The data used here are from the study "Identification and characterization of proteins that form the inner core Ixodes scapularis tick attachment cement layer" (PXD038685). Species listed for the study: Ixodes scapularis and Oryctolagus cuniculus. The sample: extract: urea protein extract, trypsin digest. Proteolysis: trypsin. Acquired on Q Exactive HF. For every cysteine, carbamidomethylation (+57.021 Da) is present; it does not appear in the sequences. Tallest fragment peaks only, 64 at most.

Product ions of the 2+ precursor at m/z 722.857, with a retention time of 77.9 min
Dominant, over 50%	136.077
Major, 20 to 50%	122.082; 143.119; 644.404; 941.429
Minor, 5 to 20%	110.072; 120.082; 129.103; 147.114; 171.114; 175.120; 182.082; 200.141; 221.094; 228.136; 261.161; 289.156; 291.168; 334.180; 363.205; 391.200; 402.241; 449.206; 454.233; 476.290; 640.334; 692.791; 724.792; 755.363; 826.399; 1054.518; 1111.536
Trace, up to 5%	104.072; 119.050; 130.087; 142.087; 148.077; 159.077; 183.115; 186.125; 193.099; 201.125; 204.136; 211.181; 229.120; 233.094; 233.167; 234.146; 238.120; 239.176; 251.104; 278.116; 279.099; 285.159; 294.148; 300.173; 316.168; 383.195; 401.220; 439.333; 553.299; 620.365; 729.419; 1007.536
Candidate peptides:
#1 GIYGLDADSVYGSK: 99%
Mods: none | Chemical formula: C64H97N15O23 | Share of listed intensity explained: 57% | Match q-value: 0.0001 | Measured neutral mass: 1443.699 Da | Residues whose order the peaks leave open: G1-I2
Labelled peaks: 129.103 is y1-H2O; 130.087 is y1-NH3; 136.077 is Y immonium; 143.119 is a2; 147.114 is y1; 171.114 is b2; 193.099 is internal-YG-CO; 201.125 is internal-LD-CO; 221.094 is internal-YG; 229.120 is internal-LD; 234.146 is y2; 291.168 is y3; 316.168 is b3-H2O; 334.180 is b3; 363.205 is a4; 391.200 is b4; 449.206 is internal-YGLD; 454.233 is y4; 553.299 is y5; 640.334 is y6; 755.363 is y7; 826.399 is y8; 941.429 is y9; 1054.518 is y10; 1111.536 is y11